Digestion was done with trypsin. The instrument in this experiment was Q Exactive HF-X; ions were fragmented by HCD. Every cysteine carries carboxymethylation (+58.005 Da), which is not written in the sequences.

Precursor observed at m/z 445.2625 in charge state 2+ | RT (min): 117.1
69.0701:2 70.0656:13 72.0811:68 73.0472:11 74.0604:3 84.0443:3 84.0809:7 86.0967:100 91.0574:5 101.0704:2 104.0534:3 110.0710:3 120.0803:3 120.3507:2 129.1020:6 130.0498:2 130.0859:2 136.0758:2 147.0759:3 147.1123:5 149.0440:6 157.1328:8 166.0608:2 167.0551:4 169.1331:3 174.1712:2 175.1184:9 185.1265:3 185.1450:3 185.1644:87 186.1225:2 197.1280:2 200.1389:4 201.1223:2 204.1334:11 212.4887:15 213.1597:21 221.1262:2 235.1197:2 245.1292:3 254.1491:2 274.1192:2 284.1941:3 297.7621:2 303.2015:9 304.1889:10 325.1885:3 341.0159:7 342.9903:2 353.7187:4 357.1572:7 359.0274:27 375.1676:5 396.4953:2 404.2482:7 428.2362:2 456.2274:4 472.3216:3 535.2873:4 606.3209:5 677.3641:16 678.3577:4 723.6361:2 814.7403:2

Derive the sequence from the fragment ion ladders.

Precursor record: m/z 445.2625 | charge 2+ | neutral mass 888.510 Da.

Start at 19.018 (water plus a proton) and follow the y series from the C-terminus:
y1 147.1123: +128.0945 = K
y2 204.1334: +57.0211 = G
y3 303.2015: +99.0681 = V
y4 404.2482: +101.0467 = T
y5 535.2873: +131.0391 = M
y6 606.3209: +71.0336 = A
y7 677.3641: +71.0432 = A
From the end of the y ladder to the whole peptide (MH+): 212.15 = a gap that may be L/I + V (this step gives no order)

We read the b series from the N-terminus, starting from a proton (1.007):
b2 213.1597: +212.1524 = a gap that may be L/I + V (this step gives no order)
b3 284.1941: +71.0344 = A

Together the steps give <gap 212.1524>AAMTVGK, with each open stretch written as its mass.

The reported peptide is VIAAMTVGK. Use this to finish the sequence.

Gap 212.1524 -> VI (212.152)
The peptide's calculated mass is 888.510 Da.

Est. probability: 99%
Fragment matches: 147.11 y1; 204.13 y2; 303.20 y3; 404.25 y4; 535.29 y5; 606.32 y6; 677.36 y7; 213.16 b2; 284.19 b3; 129.10 y1-H2O; 130.09 y1-NH3; 186.12 y2-H2O; 185.16 a2; 157.13 int(IA-CO); 185.13 int(IA); 201.12 int(TV); 274.12 int(AAM); 375.17 int(AAMT); 72.08 V immonium; 74.06 T immonium; 84.08 K-NH3 immonium; 86.10 L/I immonium; 104.05 M immonium